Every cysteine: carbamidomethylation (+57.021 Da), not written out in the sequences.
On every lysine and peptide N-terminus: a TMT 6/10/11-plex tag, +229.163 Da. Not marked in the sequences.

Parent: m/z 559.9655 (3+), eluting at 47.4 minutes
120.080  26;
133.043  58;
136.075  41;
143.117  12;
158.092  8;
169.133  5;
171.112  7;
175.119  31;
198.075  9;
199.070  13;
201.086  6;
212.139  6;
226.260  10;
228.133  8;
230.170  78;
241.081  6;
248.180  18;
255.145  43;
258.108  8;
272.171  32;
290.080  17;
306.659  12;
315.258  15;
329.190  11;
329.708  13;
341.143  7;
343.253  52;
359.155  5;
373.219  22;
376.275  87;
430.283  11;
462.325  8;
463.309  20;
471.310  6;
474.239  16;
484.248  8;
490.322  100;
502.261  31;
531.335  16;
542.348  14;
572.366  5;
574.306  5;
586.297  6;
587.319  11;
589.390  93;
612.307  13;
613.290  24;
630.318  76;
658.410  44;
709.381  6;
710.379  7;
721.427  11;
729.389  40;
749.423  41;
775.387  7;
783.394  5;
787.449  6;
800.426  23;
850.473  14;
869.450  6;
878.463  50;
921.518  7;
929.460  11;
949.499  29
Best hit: LFVCEAVQETPR
Est. probability: 99%
Modified residues: only the fixed ones
Elemental formula: C71[13C]4H121N18[15N]O22S
Share of listed intensity explained: 71%
Bond coverage: 11 of 11
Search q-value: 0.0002
Peak annotations:
175.12 y1
272.17 y2
373.22 y3
502.26 y4
630.32 y5
729.39 y6
800.43 y7
929.46 y8
343.25 b1
490.32 b2
589.39 b3
749.42 b4
878.46 b5
949.50 b6
158.09 y1-NH3
255.15 y2-NH3
484.25 y4-H2O
612.31 y5-H2O
613.29 y5-NH3
306.66 y5-H2O^2
783.39 y7-NH3
315.26 a1
462.33 a2
721.43 a4
850.47 a5
143.12 internal-AV-CO
171.11 internal-AV
201.09 internal-EA
228.13 internal-VQ
258.11 internal-QE
290.08 internal-CE
341.14 internal-QET-H2O
359.16 internal-QET
120.08 imm. F
133.04 imm. C(cam)
230.17 whole tag

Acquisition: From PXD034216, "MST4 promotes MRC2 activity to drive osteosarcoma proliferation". Taxon: Homo sapiens. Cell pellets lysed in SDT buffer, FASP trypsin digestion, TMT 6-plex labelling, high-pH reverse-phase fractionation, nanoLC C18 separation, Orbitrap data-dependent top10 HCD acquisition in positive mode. Proteolysis: trypsin. The instrument was Orbitrap Fusion, and the fragmentation method was HCD.